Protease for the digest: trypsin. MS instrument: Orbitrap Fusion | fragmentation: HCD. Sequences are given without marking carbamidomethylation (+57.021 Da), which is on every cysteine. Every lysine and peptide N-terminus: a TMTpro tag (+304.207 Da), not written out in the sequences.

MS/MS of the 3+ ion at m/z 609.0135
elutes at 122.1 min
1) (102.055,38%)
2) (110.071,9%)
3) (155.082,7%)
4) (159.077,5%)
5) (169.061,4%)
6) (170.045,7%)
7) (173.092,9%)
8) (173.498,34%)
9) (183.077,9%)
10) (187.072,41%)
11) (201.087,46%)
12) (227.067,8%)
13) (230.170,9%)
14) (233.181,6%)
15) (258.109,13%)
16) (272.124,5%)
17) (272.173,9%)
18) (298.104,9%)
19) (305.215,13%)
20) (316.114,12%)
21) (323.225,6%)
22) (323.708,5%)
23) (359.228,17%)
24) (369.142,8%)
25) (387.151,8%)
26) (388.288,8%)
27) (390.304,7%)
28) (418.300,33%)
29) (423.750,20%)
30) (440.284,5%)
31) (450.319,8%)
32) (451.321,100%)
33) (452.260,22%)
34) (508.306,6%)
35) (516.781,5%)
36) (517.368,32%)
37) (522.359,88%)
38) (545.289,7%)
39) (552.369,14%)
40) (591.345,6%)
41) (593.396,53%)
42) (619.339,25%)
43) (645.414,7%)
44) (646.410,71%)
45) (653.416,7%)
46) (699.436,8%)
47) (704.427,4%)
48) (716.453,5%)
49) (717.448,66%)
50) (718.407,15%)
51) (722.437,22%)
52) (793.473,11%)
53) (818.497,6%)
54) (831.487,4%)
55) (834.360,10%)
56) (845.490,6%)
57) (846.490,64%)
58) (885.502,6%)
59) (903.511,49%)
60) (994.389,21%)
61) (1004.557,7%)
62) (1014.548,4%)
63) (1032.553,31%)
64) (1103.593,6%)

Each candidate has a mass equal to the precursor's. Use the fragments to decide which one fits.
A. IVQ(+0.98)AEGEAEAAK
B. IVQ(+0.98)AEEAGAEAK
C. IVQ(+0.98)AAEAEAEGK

Option A. Matched b and y ions per candidate: 13 for A, 9 for B and 5 for C.

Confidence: confident, 99%
Interpreted peaks: 102.06 [immonium E], 159.08 [int. EG-CO], 169.06 [int. EG-H2O], 173.09 [int. Q(+0.98)A-CO], 187.07 [int. EG], 201.09 [int. Q(+0.98)A], 258.11 [int. AEG], 272.12 [int. AEA], 298.10 [int. EGE-H2O], 305.22 [cleaved tag], 316.11 [int. EGE], 387.15 [int. Q(+0.98)AEG], 390.30 [a1], 418.30 [b1], 451.32 [y1], 517.37 [b2], 522.36 [y2], 593.40 [y3], 646.41 [b3], 699.44 [b4-H2O], 704.43 [y4-H2O], 717.45 [b4], 722.44 [y4], 793.47 [y5], 818.50 [a5], 846.49 [b5], 885.50 [b6-H2O], 903.51 [b6], 1004.56 [a7], 1014.55 [b7-H2O], 1032.55 [b7], 1103.59 [b8]